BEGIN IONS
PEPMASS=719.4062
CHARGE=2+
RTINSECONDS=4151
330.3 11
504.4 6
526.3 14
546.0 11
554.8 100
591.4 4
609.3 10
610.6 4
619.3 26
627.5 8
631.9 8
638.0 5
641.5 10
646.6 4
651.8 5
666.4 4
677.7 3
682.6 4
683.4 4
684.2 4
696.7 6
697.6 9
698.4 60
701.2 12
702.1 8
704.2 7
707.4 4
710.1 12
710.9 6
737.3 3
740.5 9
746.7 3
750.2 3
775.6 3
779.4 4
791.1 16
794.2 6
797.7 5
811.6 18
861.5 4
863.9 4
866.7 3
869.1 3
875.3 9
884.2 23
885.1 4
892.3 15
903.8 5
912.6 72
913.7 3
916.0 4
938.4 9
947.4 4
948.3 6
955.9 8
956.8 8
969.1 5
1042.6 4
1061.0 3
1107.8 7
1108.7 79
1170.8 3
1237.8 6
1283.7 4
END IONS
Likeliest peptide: SLEPVTIGSGTQIK[Label:13C(6)15N(2)]
Conf.: very high
Modifications: a heavy SILAC label on K14 | Formula: C56[13C]6H108N14[15N]2O22 | Calculated monoisotopic mass: 1436.7966 Da | Mass error: +0.9 ppm | Explained intensity: 61% | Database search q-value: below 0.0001 | Protein: Penicillin-binding protein 1 (pbpA, A0A0H3K8A4) | Protein's organism: Staphylococcus aureus | Neutral mass: 1436.798 Da | Order taken from the database: S1-L2, P4-V5, S9-T11, Q12-I13
Fragment matches:
- y6, 641.5
- y7, 698.4
- y8, 811.6
- y9, 912.6
- y11, 1108.7
- y11²⁺, 554.8
- y12, 1237.8
- y12²⁺, 619.3
- b3, 330.3
- b5, 526.3
- b6, 627.5
- b7, 740.5
- b11, 1042.6
- b13, 1283.7
- y11-H2O²⁺, 546.0
- b6-H2O, 609.3
- b8-H2O, 779.4
- y9 13C, 913.7

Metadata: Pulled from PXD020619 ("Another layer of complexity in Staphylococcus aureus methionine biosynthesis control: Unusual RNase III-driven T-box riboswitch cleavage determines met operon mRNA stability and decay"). The biological material was derived from Staphylococcus aureus subsp. aureus str. Newman. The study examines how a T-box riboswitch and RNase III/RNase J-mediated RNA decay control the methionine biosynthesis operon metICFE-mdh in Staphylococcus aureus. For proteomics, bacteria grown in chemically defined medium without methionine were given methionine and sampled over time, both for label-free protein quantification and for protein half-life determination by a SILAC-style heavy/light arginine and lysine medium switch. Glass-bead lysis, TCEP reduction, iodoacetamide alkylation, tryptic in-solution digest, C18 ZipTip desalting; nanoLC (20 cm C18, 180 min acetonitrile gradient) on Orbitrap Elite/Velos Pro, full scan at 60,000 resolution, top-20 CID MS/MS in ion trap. enzyme=trypsin. Fragmentation | CID. Fragment m/z values are accurate only to about 0.5.